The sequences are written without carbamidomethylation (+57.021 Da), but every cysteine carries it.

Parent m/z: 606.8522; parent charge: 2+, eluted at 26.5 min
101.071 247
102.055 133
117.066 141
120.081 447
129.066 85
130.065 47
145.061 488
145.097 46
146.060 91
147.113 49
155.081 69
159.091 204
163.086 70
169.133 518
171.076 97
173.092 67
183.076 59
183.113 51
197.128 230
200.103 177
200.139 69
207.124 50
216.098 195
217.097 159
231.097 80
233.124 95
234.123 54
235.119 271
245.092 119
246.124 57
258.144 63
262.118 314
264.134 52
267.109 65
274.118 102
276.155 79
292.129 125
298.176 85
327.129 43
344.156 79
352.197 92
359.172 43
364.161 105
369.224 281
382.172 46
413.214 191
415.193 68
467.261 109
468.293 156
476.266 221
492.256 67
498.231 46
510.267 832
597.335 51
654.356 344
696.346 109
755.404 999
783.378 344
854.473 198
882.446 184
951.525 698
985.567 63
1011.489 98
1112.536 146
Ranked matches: not identified
Measured neutral mass: 1211.690 Da

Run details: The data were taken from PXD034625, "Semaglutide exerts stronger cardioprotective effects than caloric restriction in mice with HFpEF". The origin of the sample is Mus musculus. Sample details: material: blood plasma. Cleavage enzyme: trypsin. Ion dissociation was performed by HCD.